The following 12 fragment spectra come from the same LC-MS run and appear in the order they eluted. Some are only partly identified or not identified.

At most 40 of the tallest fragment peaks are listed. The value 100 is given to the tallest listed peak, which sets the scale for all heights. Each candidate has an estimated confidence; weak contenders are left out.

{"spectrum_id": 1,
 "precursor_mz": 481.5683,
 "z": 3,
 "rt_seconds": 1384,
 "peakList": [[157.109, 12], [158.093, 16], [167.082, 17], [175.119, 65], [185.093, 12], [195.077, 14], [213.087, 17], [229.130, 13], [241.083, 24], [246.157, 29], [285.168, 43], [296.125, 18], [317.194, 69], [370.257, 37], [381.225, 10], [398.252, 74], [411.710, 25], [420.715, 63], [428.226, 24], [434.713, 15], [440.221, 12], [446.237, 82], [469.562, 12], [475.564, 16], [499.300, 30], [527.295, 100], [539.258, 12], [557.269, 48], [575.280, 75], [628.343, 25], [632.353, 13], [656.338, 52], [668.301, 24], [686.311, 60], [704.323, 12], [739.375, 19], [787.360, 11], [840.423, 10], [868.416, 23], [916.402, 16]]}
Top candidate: RQLEETE[Dehydrated]EEAAR (55%); RQLEET[Dehydrated]EEEAAR (30%)
Too few site-determining ions to place the modification firmly.
Fragment matches for the leading candidate:
  157.109 y1-H2O
  158.093 y1-NH3
  175.119 y1
  185.093 int(TE[Dehydrated]-CO)
  195.077 int(TE[Dehydrated]-H2O)
  213.087 int(TE[Dehydrated])
  229.130 y2-NH3
  241.083 int(E[Dehydrated]E)
  246.157 y2
  285.168 b2
  317.194 y3
  370.257 a3
  381.225 b3-NH3
  398.252 b3
  428.226 y4-H2O
  434.713 b7++
  446.237 y4
  475.564 precursor-H2O+++
  499.300 a4
  527.295 b4
  557.269 y5-H2O
  575.280 y5
  628.343 a5
  656.338 b5
  668.301 y6-H2O
  686.311 y6
  739.375 b6-H2O
  787.360 y7
  840.423 a7
  868.416 b7
  916.402 y8

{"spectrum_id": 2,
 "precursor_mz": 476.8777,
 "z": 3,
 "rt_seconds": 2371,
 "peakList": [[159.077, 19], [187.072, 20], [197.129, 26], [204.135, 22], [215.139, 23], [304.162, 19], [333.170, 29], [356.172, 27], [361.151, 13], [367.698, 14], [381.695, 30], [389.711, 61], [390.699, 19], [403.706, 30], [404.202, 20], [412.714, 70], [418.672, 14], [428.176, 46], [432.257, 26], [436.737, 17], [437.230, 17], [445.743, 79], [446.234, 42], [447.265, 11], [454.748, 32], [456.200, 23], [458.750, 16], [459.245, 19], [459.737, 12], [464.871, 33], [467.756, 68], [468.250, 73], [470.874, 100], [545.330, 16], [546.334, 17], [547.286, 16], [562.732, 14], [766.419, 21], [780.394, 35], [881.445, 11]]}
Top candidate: ELETELEDERK plus a calcium ion in place of two protons (+37.947 Da), site not determined (25%)
Fragment matches:
  215.139 a2
  432.257 y3
  470.874 precursor-H2O+++
  547.286 y4

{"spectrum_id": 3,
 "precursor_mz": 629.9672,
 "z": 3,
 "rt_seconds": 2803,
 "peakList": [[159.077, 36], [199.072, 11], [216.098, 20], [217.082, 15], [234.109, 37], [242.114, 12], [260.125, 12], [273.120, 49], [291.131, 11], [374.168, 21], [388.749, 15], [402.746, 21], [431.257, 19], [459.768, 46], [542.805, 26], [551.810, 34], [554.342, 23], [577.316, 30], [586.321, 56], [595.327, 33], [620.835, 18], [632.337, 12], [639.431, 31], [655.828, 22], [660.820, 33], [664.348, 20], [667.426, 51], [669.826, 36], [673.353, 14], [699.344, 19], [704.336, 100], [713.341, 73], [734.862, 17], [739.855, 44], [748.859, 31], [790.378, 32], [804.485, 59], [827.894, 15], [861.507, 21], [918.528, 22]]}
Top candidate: RVLGQLHGGPSSC[+45.9877]SATGTN (90%)
Fragment matches:
  159.077 int(SA)
  216.098 y2-H2O
  217.082 y2-NH3
  234.109 y2
  242.114 int(GPS)
  260.125 int(SAT)
  273.120 y3-H2O
  291.131 y3
  374.168 y4-H2O
  402.746 b7++
  431.257 b8++
  459.768 b9++
  542.805 b11-H2O++
  551.810 b11++
  554.342 b5
  586.321 b12-H2O++
  595.327 b12++
  639.431 a6
  660.820 b13-H2O++
  667.426 b6
  669.826 b13++
  704.336 b14-H2O++
  713.341 b14++
  739.855 b15-H2O++
  748.859 b15++
  790.378 b16-H2O++
  804.485 b7
  827.894 b17++
  861.507 b8
  918.528 b9

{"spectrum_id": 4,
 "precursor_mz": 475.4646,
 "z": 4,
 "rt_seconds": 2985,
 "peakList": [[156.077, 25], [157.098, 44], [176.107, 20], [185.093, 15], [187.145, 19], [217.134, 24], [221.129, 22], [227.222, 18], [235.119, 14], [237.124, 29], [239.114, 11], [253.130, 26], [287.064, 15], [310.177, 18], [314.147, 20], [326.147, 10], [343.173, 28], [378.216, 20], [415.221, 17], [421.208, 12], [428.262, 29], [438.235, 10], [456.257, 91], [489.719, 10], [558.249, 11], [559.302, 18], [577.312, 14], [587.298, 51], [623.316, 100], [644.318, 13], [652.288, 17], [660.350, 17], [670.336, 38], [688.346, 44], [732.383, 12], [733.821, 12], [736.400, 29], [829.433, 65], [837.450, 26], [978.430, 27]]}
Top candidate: SPFTYSTHC[+45.9877]PPRPEPH (90%)
Fragment matches:
  156.077 y1
  157.098 a2
  185.093 b2
  235.119 y2-H2O
  253.130 y2
  314.147 b3-H2O
  326.147 int(STH)
  415.221 y7++
  489.719 y8++
  558.249 y9++
  577.312 int(PPRPE)
  652.288 y11++
  732.383 y6
  733.821 y12++
  829.433 y7
  978.430 y8

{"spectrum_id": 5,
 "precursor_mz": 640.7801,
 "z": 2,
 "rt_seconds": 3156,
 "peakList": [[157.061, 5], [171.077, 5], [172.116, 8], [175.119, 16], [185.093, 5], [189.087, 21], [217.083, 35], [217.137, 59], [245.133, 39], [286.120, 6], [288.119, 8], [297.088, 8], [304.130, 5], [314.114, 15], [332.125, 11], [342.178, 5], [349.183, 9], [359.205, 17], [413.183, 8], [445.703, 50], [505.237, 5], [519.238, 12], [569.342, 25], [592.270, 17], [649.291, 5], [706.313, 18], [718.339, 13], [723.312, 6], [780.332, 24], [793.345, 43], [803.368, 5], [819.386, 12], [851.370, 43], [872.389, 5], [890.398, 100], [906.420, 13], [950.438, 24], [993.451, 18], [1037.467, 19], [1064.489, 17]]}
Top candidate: SEASSTC[+45.9877]PIPSR (90%)
Fragment matches:
  175.119 y1
  189.087 a2
  217.083 b2
  288.119 b3
  342.178 y3-NH3
  359.205 y3
  569.342 y5
  718.339 y6
  819.386 y7
  906.420 y8
  993.451 y9
  1064.489 y10

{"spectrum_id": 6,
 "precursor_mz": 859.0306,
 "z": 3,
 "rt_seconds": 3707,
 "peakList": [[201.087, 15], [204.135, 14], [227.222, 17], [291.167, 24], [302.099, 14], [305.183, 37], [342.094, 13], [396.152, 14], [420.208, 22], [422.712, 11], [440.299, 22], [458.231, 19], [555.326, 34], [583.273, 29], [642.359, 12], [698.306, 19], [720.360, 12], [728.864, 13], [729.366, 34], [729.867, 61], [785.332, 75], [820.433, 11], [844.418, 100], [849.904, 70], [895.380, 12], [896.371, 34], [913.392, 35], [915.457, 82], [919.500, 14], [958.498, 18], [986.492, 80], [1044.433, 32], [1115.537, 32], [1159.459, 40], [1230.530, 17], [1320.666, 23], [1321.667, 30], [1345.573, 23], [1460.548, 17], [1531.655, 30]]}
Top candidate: RGIIDSSDAAEDDADMQSDYN[Deamidated]GTK (99%)
Fragment matches:
  201.087 int(AE)
  302.099 int(DDA)
  305.183 y3
  420.208 y4
  422.712 b8++
  440.299 b4
  458.231 b9++
  555.326 b5
  583.273 y5
  642.359 b6
  698.306 y6
  785.332 y7
  844.418 b8
  895.380 y8-H2O
  896.371 y8-NH3
  913.392 y8
  915.457 b9
  958.498 a10
  986.492 b10
  1044.433 y9
  1115.537 b11
  1159.459 y10
  1460.548 y13
  1531.655 b15

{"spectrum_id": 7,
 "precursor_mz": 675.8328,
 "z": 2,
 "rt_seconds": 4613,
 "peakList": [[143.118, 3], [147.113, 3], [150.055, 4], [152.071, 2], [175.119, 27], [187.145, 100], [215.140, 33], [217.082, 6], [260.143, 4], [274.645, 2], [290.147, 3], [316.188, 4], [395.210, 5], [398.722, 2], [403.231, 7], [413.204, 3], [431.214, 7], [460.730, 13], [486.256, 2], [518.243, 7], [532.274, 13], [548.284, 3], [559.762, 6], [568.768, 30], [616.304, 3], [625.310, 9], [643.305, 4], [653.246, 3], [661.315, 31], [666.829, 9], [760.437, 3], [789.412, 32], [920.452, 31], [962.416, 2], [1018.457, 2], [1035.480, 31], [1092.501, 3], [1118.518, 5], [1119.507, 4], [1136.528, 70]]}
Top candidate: TLTDMKEELDR (99%)
Fragment matches:
  175.119 y1
  187.145 a2
  215.140 b2
  217.082 int(TD)
  260.143 int(MK)
  290.147 y2
  316.188 b3
  395.210 y6++
  403.231 y3
  413.204 b4-H2O
  431.214 b4
  460.730 y7++
  518.243 y8++
  532.274 y4
  559.762 y9-H2O++
  568.768 y9++
  616.304 y10-H2O++
  625.310 y10++
  643.305 y5-H2O
  661.315 y5
  666.829 precursor-H2O++
  789.412 y6
  920.452 y7
  1018.457 y8-NH3
  1035.480 y8
  1118.518 y9-H2O
  1119.507 y9-NH3
  1136.528 y9

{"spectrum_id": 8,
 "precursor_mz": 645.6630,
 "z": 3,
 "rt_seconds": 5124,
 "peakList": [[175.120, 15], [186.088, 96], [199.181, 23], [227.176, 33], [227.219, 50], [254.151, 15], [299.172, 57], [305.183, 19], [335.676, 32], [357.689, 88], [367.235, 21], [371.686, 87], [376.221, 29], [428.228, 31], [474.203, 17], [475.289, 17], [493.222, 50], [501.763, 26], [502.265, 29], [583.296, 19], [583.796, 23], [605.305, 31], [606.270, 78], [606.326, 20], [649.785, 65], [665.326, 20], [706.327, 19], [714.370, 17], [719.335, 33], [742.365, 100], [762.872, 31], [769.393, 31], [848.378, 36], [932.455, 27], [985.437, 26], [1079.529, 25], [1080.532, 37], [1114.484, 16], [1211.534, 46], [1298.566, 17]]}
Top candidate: TERAFHIFYYMVAGTK with an M+1 precursor (99%)
Fragment matches:
  305.183 y3
  371.686 b6++
  376.221 y4
  428.228 b7++
  474.203 int(FYY)
  475.289 y5
  501.763 b8++
  502.265 b8++ 13C
  583.296 b9++
  583.796 b9++ 13C
  605.305 b5
  606.326 y6
  714.370 a6
  742.365 b6
  769.393 y7
  932.455 y8
  1079.529 y9
  1080.532 y9 13C

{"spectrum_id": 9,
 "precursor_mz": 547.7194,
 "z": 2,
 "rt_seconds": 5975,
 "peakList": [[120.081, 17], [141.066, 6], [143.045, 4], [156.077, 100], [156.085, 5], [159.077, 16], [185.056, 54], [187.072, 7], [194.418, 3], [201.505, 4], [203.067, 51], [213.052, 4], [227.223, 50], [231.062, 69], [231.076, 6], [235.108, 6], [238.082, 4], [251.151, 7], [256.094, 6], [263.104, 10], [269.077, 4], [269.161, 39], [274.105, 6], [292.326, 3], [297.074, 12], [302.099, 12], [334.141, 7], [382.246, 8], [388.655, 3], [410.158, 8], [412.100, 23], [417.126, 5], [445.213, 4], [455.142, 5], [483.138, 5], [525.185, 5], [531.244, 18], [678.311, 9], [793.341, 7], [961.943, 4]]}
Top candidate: DDADFC[+45.9877]IIH (90%)
Fragment matches:
  120.081 F immonium
  156.077 y1
  159.077 int(DA-CO)
  187.072 int(DA)
  203.067 a2
  213.052 b2-H2O
  231.062 b2
  235.108 int(DF-CO)
  251.151 y2-H2O
  263.104 int(DF)
  269.077 int(FC[+45.9877]-CO)
  269.161 y2
  274.105 a3
  297.074 int(FC[+45.9877])
  302.099 b3
  334.141 int(ADF)
  382.246 y3
  410.158 int(FC[+45.9877]I)
  412.100 int(DFC[+45.9877])
  417.126 b4
  483.138 int(ADFC[+45.9877])
  525.185 int(DFC[+45.9877]I)
  531.244 y4
  678.311 y5
  793.341 y6

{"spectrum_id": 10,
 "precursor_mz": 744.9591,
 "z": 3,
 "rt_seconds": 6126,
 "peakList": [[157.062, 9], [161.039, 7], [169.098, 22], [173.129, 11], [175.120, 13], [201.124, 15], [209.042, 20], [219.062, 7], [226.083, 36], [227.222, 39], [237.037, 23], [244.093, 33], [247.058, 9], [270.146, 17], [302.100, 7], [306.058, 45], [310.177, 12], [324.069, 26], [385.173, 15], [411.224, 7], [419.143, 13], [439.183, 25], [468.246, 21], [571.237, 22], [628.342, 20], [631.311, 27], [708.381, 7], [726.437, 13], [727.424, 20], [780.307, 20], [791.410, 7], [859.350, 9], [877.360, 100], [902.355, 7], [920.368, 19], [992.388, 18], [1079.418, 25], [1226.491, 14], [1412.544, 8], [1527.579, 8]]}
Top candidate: SC[+45.9877]SIPATN[+0.9840]GEFSDPC[+45.9877]YGTYK (90%)
Fragment matches:
  169.098 int(PA)
  173.129 int(SI-CO)
  201.124 int(SI)
  209.042 a2
  219.062 int(PC[+45.9877]-CO)
  237.037 b2
  247.058 int(PC[+45.9877])
  270.146 int(PAT)
  302.100 int(N[+0.9840]GE)
  306.058 b3-H2O
  310.177 y2
  324.069 b3
  385.173 int(PATN[+0.9840])
  411.224 y3
  419.143 b4-H2O
  439.183 y7++
  468.246 y4
  571.237 int(PATN[+0.9840]GE)
  631.311 y5
  780.307 y6
  859.350 y7-H2O
  877.360 y7
  992.388 y8
  1079.418 y9
  1226.491 y10
  1412.544 y12
  1527.579 y13

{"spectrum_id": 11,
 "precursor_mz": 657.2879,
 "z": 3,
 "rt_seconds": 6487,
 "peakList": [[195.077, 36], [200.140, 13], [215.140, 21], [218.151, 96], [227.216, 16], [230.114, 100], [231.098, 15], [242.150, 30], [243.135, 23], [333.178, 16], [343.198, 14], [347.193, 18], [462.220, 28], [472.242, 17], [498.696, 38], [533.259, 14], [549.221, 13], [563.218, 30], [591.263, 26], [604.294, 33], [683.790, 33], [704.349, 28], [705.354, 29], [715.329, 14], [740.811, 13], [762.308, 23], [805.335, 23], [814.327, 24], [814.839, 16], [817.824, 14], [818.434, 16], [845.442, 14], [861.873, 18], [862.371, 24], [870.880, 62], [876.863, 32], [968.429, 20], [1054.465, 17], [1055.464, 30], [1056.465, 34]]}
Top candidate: TQLEELEDELQAAEDAK plus a calcium ion in place of two protons (+37.947 Da), site not determined (90%)
Fragment matches:
  200.140 y2-H2O
  215.140 int(LE-CO)
  218.151 y2
  230.114 b2
  242.150 int(QL)
  243.135 int(LE)
  333.178 y3
  343.198 b3
  462.220 y4
  472.242 b4
  533.259 y5
  604.294 y6
  715.329 y7-NH3
  740.811 y13-H2O++
  805.335 y14-H2O++
  845.442 y8
  861.873 y15-H2O++
  862.371 y15-NH3++
  870.880 y15++

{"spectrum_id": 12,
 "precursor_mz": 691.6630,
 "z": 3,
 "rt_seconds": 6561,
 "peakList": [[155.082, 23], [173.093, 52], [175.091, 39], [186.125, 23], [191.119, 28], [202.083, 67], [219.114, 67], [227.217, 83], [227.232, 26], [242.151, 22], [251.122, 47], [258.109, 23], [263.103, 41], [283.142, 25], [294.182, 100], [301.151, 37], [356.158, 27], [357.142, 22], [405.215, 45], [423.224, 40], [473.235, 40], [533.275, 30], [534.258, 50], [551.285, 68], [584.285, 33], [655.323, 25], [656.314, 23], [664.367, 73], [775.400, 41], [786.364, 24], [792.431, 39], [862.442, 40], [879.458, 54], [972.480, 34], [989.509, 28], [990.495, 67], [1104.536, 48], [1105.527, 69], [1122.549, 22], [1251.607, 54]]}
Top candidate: no reliable match

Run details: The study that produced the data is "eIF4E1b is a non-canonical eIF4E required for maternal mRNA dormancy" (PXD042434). Organism: Danio rerio. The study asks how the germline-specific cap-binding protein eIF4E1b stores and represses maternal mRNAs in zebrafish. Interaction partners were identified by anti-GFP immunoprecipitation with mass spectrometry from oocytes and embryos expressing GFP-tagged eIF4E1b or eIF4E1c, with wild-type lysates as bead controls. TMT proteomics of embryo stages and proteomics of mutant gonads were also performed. Proteins were digested with trypsin. Fragmentation = HCD.